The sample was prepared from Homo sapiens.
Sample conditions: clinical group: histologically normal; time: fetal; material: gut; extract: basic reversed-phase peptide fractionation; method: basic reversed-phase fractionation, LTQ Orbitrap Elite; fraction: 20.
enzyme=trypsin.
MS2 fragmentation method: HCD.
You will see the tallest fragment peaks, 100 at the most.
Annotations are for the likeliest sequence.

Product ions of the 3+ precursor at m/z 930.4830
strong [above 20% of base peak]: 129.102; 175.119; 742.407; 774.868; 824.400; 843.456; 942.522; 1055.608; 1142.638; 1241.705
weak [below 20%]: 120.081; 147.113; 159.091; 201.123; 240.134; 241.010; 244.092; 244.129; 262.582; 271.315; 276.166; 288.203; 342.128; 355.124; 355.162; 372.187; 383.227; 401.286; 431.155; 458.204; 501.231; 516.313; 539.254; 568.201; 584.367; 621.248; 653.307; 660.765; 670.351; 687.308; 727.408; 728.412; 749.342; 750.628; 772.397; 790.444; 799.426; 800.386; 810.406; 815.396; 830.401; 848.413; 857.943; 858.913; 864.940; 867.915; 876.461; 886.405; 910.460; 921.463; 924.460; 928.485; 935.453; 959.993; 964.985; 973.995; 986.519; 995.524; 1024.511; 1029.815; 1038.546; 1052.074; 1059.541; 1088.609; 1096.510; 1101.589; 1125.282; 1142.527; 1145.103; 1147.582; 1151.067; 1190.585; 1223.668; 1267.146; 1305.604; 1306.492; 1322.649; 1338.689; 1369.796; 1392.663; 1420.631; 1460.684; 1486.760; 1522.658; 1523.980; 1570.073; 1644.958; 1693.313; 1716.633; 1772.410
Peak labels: b2-H2O++ (120.081) | W immonium (159.091) | y1 (175.119) | internal SI (201.123) | b2-NH3 (240.134) | internal QD (244.092) | internal DK (244.129) | y2 (288.203) | internal PED (342.128) | b3-NH3 (355.162) | b3 (372.187) | y3 (401.286) | internal DEW (431.155) | b4 (501.231) | y4 (516.313) | b10++ (653.307) | b5 (687.308) | y6 (742.407) | a6 (772.397) | b12++ (774.868) | b6 (800.386) | b13-H2O++ (815.396) | b13++ (824.400) | y7 (843.456) | y15++ (857.943) | b14-H2O++ (858.913) | b14++ (867.915) | b15++ (924.460) | b7 (928.485) | y8 (942.522) | b16-H2O++ (964.985) | b16++ (973.995) | y17-H2O++ (986.519) | y17++ (995.524) | b17++ (1024.511) | y18++ (1052.074) | y9 (1055.608) | y10 (1142.638) | y19++ (1145.103) | b9 (1190.585) | y11 (1241.705) | y21++ (1267.146) | b10 (1305.604) | y22-NH3++ (1322.649) | y12 (1369.796) | b11 (1420.631)
First choice: KQDEWIKFDDDKVSIVTPEDILR (confident, 99%)
PTMs: none
Theoretical neutral mass: 2788.4283 Da
Mass error: -0.4 ppm
Backbone bonds with an ion: 20 of 22
Protein: Ubiquitin carboxyl-terminal hydrolase 14 (USP14, P54578)
Protein positions: 443-465